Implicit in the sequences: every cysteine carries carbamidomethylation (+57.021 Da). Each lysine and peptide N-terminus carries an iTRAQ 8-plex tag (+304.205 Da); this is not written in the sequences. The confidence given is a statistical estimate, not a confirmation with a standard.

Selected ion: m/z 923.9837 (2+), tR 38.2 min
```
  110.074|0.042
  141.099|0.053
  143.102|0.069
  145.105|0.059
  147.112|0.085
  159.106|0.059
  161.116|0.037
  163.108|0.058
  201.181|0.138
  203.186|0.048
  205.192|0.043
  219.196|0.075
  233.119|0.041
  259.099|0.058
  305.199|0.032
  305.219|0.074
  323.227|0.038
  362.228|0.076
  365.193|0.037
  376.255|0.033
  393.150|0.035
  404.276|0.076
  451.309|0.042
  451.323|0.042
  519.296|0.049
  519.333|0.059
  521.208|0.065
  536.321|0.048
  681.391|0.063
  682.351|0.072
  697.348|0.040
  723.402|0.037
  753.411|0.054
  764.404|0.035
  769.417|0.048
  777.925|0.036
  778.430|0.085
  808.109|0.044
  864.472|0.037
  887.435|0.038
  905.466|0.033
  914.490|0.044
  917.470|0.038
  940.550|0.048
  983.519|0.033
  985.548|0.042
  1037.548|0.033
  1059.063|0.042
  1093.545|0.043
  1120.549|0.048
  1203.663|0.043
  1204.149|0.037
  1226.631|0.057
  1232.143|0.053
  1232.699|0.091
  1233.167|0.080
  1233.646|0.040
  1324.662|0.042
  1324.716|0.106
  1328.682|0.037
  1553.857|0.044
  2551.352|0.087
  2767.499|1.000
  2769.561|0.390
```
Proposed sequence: VDYAYGFFEK - highly likely
PTMs: only the fixed ones
Precursor mass error: -12.7 ppm
Share of listed intensity explained: 6%
Backbone bonds with an ion: 5 of 9
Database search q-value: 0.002
Taxon: Arachis hypogaea
Order not fixed by the main ion series: Y3-A4, Y5-F7, F8-E9
Peaks accounted for: y1 at 451.323, y8 at 1328.682, b1 at 404.276, b4 at 753.411, b7 at 1120.549, y5-NH3 at 914.490

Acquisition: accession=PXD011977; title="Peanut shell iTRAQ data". The sample was sourced from Arachis hypogaea. Conditions of this sample: run type: fraction series; material: shell; extract: high-pH reversed-phase peptide fraction; itraq channels: mixed treatment conditions. Enzymatic digestion was performed using trypsin. Instrument of acquisition: TripleTOF 5600.